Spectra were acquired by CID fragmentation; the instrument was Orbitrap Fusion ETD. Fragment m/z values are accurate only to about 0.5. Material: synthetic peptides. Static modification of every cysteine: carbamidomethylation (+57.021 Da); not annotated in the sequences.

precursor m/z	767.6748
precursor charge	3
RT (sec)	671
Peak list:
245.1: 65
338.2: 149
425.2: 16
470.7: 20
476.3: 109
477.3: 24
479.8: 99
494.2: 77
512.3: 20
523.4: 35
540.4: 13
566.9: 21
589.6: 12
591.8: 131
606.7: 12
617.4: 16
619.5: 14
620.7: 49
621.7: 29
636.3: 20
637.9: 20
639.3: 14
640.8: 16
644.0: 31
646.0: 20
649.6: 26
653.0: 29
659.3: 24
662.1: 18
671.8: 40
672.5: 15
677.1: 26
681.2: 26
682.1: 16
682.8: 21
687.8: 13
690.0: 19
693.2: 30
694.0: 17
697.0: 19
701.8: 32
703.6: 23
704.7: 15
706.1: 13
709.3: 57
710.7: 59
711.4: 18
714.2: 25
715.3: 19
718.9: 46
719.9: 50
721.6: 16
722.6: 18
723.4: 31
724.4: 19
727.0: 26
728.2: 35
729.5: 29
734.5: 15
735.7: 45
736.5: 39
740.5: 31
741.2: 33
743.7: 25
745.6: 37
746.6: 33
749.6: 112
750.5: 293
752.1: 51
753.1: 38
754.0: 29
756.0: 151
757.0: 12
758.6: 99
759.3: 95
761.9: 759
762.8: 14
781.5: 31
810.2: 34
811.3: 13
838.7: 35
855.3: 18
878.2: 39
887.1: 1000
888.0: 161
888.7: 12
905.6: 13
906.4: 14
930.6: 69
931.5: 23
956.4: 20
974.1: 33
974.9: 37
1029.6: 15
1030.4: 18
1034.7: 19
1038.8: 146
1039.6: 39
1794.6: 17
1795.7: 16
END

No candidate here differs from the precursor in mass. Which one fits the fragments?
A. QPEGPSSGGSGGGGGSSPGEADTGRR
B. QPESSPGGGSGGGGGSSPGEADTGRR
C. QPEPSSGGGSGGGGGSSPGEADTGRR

B (QPESSPGGGSGGGGGSSPGEADTGRR). Matched b and y ions stand at 14 for A, 17 for B and 15 for C.

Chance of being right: 99%
Peak labels: 245.1 y4++, 479.8 y9++, 523.4 y10++, 566.9 y11++, 709.3 y16++, 781.5 y18++, 810.2 y19++, 838.7 y20++, 887.1 y21++, 591.8 y21+++, 930.6 y22++, 974.1 y23++, 1038.8 y24++, 749.6 b19++, 723.4 b8-NH3, 338.2 b3-NH3 or y6++, 761.9 precursor-H2O+++, 724.4 b8-NH3 isotope